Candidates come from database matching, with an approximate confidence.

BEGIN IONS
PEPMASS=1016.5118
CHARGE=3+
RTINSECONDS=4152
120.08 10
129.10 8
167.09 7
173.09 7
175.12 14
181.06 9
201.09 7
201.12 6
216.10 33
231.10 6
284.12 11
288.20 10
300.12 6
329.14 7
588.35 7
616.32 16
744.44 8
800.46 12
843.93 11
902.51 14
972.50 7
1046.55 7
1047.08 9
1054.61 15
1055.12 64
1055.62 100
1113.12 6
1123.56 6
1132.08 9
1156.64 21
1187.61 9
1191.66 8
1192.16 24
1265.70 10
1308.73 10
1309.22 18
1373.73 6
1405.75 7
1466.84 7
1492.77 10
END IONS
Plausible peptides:
1. SQVNDLQATFSGIH[+57.0215]SFQDLSAGVLAQTR: 40%
Neutral mass: 3046.514 Da
Peak identities: 175.12 y1, 588.35 y5, 744.44 y7, 902.51 y9, 1405.75 y13, 1492.77 y14, 843.93 y15++, 972.50 y18++, 1132.08 y21++, 216.10 b2, 1123.56 y21-NH3++, 1187.61 y22-NH3++, 329.14 VND internal, 120.08 immonium F

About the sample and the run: Source organism: Mus musculus. Conditions of this sample: material: keratinocytes; genotype: Cre-inducible TurboID-MAP3K1 transgenic. Digestion of the proteins employed trypsin. Acquisition details: instrument Orbitrap Eclipse, fragmentation HCD.